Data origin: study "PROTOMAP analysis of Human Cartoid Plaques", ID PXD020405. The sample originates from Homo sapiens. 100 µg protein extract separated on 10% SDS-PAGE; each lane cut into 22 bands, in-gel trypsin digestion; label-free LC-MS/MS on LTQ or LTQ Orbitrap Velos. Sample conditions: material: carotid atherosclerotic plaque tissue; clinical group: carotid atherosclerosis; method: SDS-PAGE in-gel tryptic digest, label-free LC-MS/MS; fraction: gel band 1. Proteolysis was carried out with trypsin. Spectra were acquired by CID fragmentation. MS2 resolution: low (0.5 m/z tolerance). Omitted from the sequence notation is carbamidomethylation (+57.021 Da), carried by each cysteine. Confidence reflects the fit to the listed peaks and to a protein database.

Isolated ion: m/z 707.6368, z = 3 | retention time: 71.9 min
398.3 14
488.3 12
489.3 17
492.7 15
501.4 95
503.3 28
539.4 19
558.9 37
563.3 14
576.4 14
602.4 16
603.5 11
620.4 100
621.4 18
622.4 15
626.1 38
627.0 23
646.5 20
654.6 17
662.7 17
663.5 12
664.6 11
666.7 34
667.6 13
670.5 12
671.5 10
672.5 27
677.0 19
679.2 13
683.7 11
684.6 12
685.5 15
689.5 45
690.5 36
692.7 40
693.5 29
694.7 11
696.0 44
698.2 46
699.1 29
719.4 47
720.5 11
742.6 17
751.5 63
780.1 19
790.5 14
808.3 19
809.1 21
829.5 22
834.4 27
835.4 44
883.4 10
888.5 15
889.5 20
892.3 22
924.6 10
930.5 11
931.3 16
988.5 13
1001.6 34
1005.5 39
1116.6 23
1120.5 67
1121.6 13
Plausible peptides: unidentified